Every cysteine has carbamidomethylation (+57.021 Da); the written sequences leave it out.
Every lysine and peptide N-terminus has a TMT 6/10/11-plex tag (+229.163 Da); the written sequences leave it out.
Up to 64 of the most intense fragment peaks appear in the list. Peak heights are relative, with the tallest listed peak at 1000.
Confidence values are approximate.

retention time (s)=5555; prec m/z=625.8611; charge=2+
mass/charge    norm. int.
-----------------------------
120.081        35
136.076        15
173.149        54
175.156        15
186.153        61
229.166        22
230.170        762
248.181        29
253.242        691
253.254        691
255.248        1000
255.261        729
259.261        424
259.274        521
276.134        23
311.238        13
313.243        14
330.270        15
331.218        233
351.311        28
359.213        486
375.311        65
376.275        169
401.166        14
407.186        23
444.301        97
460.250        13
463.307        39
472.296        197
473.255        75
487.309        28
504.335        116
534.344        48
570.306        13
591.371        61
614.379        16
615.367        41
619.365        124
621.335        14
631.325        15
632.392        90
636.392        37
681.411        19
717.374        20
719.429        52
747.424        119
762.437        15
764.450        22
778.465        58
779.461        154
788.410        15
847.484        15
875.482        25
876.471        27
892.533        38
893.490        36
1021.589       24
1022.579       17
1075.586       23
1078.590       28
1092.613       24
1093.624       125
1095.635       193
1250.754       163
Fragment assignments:
y1	376.275
y2	463.307
y3	534.344
y4	681.411
y5	778.465
b1	359.213
b2	473.255
b3	570.306
b4	717.374
b5	788.410
y6-17	875.482
a1	331.218
imm(F)	120.081
cleaved tag	230.170
Top candidate: ENPFASK 90%
Precursor mass error: +0.3 ppm
Bonds covered: 6 of 6
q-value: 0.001
Protein's organism: Mytilus galloprovincialis
Residues the ladder does not order: none

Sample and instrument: The sample derives from Mytilus galloprovincialis. Recorded for this sample: material: oocytes; multiplexed conditions: seawater control, DMSO 1.5 M, ethylene glycol 1.5 M, each cryoprotectant with flash freezing or monitored slow freezing; fraction: 5. Enzyme: trypsin. Instrument: LTQ Orbitrap Elite.